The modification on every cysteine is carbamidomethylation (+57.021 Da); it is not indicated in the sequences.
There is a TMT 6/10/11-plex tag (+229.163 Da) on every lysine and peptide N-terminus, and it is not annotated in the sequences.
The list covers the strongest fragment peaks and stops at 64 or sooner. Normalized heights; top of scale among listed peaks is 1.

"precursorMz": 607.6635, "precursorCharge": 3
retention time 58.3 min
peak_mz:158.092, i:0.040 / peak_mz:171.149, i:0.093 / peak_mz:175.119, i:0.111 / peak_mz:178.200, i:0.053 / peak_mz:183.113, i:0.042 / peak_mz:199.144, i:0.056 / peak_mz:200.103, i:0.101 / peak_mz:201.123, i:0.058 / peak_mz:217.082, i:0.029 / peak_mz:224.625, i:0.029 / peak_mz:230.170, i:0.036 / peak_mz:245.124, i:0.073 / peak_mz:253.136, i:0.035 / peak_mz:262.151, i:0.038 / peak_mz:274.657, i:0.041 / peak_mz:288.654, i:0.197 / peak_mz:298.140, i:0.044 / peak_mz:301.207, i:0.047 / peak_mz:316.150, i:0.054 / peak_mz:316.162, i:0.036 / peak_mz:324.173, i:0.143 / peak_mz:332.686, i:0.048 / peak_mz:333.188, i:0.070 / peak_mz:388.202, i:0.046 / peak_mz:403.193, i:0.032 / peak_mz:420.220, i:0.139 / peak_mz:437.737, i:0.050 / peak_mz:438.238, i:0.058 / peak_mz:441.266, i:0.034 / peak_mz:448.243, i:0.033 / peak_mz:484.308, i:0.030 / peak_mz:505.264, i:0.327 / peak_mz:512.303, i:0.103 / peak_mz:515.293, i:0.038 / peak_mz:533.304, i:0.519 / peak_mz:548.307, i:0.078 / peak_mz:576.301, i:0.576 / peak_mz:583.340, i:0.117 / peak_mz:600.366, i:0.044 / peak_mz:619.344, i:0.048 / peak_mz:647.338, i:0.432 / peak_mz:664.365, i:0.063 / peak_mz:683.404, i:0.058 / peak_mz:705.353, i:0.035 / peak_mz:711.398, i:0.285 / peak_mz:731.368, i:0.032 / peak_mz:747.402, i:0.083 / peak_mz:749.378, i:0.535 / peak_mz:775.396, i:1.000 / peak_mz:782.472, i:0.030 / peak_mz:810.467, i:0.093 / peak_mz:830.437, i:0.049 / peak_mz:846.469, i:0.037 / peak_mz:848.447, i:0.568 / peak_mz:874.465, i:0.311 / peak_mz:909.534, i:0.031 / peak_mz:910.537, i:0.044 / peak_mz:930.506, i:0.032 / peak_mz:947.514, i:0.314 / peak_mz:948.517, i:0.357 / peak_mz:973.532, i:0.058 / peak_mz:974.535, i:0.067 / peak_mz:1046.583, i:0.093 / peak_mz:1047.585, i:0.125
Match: AM(ox)GAAQVVVTDLSASR
ID confidence: secure, 99%
Chemical formula: C73[13C]4H134N21[15N]O26S
Mass error: +1.2 ppm
Explained intensity: 86%
Bonds covered: 14 of 15
From protein: Sorbitol dehydrogenase (Sord, Q64442)
Organism: Mus musculus
Order not shown by the fragments: T10-D11
Fragment matches:
158.092 → y1-NH3
171.149 → int VV-CO
175.119 → y1
183.113 → int VT-H2O
199.144 → int VV
200.103 → int AQ
201.123 → int VT
217.082 → int TD
230.170 → intact tag
245.124 → y2-NH3
262.151 → y2
298.140 → int VTD-H2O
301.207 → b1
316.150 → int VTD
316.162 → y3-NH3
333.188 → y3
403.193 → y4-NH3
420.220 → y4
441.266 → b3-CH4SO
448.243 → b2
505.264 → b3
512.303 → b4-CH4SO
515.293 → y5-H2O
533.304 → y5
548.307 → a4
576.301 → b4
583.340 → b5-CH4SO
619.344 → a5
647.338 → b5
711.398 → b6-CH4SO
731.368 → y7-H2O
747.402 → a6
749.378 → y7
775.396 → b6
810.467 → b7-CH4SO
830.437 → y8-H2O
846.469 → a7
848.447 → y8
874.465 → b7
909.534 → b8-CH4SO
947.514 → y9
948.517 → y9 isotope
973.532 → b8
974.535 → b8 isotope
1046.583 → y10

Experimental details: The biological material was derived from Mus musculus. Sample conditions: run type: fraction series; material: liver; genotype: Hlcs floxed; time: 24 h fasted; tmt mix: eGFP-injected control and iCre-injected Hlcs liver knockout; fraction: 14. Proteolysis was carried out with trypsin. Spectra from Orbitrap Fusion Lumos, fragmentation method HCD.